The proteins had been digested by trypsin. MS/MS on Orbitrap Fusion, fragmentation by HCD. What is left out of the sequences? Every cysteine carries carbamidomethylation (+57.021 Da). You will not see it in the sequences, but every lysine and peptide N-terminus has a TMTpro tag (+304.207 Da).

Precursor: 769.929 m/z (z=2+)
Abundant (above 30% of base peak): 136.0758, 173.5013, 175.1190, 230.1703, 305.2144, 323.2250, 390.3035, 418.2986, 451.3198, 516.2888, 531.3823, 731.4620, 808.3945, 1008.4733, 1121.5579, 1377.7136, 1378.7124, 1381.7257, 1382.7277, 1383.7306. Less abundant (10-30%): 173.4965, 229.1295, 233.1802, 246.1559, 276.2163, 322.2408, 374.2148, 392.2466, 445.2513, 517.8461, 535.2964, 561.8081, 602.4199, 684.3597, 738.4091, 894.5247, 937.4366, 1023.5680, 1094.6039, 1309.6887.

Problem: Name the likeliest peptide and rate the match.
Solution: LLAEYEAAQAR
Certainty: 0.99

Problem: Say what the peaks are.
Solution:
| m/z | ion |
|---|---|
| 175.1190 | y1 |
| 246.1559 | y2 |
| 374.2148 | y3 |
| 445.2513 | y4 |
| 516.2888 | y5 |
| 808.3945 | y7 |
| 937.4366 | y8 |
| 1008.4733 | y9 |
| 1121.5579 | y10 |
| 418.2986 | b1 |
| 531.3823 | b2 |
| 602.4199 | b3 |
| 731.4620 | b4 |
| 894.5247 | b5 |
| 1023.5680 | b6 |
| 1094.6039 | b7 |
| 229.1295 | y2-NH3 |
| 390.3035 | a1 |
| 136.0758 | imm(Y) |
| 305.2144 | cleaved tag |

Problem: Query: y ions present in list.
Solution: y1, y2, y3, y4, y5, y7, y8, y9 and y10.